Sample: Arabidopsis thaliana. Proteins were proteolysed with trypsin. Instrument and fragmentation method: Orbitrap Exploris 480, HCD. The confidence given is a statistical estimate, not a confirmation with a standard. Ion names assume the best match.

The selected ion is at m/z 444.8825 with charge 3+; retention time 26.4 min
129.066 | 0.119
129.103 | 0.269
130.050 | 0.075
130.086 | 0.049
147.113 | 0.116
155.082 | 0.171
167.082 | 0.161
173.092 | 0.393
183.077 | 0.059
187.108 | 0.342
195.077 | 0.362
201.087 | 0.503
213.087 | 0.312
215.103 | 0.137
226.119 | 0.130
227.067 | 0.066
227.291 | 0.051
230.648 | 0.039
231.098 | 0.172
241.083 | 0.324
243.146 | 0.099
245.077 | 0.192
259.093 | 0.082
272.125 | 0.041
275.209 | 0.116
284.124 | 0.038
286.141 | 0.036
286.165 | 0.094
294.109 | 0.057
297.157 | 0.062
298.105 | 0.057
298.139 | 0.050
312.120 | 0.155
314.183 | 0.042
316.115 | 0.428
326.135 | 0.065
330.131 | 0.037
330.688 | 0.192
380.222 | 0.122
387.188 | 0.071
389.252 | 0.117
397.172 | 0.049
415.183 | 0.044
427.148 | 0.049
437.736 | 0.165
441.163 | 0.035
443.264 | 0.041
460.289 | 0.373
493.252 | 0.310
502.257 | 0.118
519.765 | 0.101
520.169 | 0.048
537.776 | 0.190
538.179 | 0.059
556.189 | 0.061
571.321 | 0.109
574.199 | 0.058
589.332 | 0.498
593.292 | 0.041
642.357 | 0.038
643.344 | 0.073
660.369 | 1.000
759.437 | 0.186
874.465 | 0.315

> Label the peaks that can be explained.
147.113 → y1+ +K
275.209 → y2+ +K
389.252 → y3+ +N
460.289 → y4+ +A
230.648 → y4++
589.332 → y5+ +E
660.369 → y6+ +A
330.688 → y6++
759.437 → y7+ +V
380.222 → y7++
874.465 → y8+ +D
437.736 → y8++
502.257 → y9++ +E
537.776 → y10++ +A
259.093 → b2+ +EE
330.131 → b3+ +A
574.199 → b5+ +ED
129.103 → y1-H2O+
130.086 → y1-NH3+
443.264 → y4-NH3+
571.321 → y5-H2O+
286.165 → y5-H2O++
642.357 → y6-H2O+
643.344 → y6-NH3+
493.252 → y9-H2O++
593.292 → y11-H2O++
241.083 → b2-H2O+
312.120 → b3-H2O+
441.163 → b4-H2O+
556.189 → b5-H2O+
231.098 → a2+
173.092 → internal EA-CO
183.077 → internal EA-H2O
187.108 → internal DV-CO
201.087 → internal EA
215.103 → internal DV
227.067 → internal ED-H2O
243.146 → internal NK
245.077 → internal ED
272.125 → internal AEA
286.141 → internal DVA
298.105 → internal AED-H2O
314.183 → internal ANK
316.115 → internal AED
415.183 → internal AEDV

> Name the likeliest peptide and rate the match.
EEAEDVAEANKK, probability 0.99

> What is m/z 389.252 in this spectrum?
The ion observed at m/z 389.252 is y3+. It represents the last 3 residues (NKK), charge 1+.

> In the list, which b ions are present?
b2, b3 and b5.

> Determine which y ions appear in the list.
y1, y2, y3, y4, y5, y6, y7, y8, y9 and y10.